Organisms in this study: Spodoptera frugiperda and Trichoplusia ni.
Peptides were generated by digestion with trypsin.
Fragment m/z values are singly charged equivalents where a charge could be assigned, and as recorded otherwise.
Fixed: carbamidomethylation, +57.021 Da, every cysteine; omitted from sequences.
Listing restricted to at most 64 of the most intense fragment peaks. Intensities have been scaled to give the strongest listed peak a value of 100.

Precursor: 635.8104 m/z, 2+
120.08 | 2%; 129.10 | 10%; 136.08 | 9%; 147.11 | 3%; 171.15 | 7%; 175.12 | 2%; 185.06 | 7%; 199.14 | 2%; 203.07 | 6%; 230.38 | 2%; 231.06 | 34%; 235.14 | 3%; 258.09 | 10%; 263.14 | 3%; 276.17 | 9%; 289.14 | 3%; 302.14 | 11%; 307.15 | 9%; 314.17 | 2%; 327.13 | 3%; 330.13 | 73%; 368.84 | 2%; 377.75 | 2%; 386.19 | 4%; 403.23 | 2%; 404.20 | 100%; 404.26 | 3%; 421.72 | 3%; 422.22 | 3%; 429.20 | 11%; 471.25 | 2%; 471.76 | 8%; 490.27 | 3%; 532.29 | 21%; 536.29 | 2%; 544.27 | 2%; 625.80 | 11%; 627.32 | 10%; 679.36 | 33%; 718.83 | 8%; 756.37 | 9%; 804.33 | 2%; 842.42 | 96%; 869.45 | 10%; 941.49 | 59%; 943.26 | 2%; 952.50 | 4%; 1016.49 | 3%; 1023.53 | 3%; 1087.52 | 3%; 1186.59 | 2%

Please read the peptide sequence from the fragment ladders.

Precursor m/z 635.8104, charge 2+, neutral mass 1269.606 Da.

Here is the y series, read from the C-terminus and starting from water plus a proton (19.018):
y1 147.11: +128.09 = K
y2 307.15: +160.04 = C(+57.02)
y3 404.20: +97.05 = P
y4 532.29: +128.09 = K
y5 679.36: +147.07 = F
y6 842.42: +163.06 = Y
y7 941.49: +99.07 = V
What remains between the final y ion and the whole peptide (MH+)? 329.12 = an unresolved gap

b fragments, read from the N-terminus, starting with one proton (1.007):
b2 231.06: +230.05 = possibly D + D
b3 330.13: +99.07 = V
b4 429.20: +99.07 = V

That gives <230.05>VVYFKPCK; these steps do not settle the rest.

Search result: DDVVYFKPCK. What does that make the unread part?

DD weighs 230.054, for the gap of 230.05.
Total: 1269.606 Da calculated, 1269.606 Da from the precursor.

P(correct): 99%
Peak identities: 404.20 (y3+); 842.42 (y6+); 330.13 (b3+); 941.49 (y7+); 231.06 (b2+); 679.36 (y5+); 532.29 (y4+); 429.20 (b4+); 302.14 (a3+); 129.10 (y1-H2O+); 258.09 (int(PC)); 276.17 (int(FK)); 136.08 (Y immonium); 307.15 (y2+); 171.15 (int(VV-CO)); 203.07 (a2+); 386.19 (y3-H2O+); 235.14 (int(VY-CO)); 1023.53 (y8-NH3+); 422.22 (y6++ M+1); 421.72 (y6++); 263.14 (int(VY)); 147.11 (y1+); 199.14 (int(VV)); 471.25 (y7++); 536.29 (int(YFKP)); 120.08 (F immonium)